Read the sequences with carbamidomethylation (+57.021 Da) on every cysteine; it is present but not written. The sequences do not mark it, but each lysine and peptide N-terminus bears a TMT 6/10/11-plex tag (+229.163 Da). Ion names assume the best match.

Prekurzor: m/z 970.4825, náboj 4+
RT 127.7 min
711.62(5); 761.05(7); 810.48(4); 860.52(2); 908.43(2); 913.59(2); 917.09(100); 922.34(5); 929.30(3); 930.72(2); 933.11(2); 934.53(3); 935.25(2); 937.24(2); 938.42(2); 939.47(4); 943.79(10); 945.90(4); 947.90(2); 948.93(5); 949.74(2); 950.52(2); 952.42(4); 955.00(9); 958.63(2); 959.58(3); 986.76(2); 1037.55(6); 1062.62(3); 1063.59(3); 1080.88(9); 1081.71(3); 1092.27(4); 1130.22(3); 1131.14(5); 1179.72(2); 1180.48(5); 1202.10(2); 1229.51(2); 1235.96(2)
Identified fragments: 1037.55 y_16++, 1080.88 y_17++
ID: VTVVCEPEDYVVVSTEM(ox)QSSESKDTSLETR
Reliability: 90%
Other possibilities: n/a
PTMs: oxidation on M17 | Elemental formula: C157[13C]8H270N38[15N]2O62S2 | Order not shown by the fragments: V1-V13, T15-R30

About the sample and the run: The sample was taken from Homo sapiens. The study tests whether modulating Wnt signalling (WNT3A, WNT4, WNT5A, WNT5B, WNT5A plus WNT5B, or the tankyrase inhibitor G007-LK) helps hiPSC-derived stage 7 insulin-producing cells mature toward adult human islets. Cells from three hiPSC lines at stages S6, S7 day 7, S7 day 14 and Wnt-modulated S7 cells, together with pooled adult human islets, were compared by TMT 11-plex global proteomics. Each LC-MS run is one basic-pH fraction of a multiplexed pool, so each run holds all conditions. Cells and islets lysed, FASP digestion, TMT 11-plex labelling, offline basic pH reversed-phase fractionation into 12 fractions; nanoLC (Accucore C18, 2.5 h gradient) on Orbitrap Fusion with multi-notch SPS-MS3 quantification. Sample conditions: run type: fraction series; material: hiPSC-derived pancreatic endocrine cells and adult pancreatic islets (mixed in TMT pool); extract: basic pH reversed-phase peptide fraction. Proteins were proteolysed with trypsin. Note that the data were acquired on Orbitrap Fusion with CID fragmentation. Fragment tolerance: 0.5 m/z.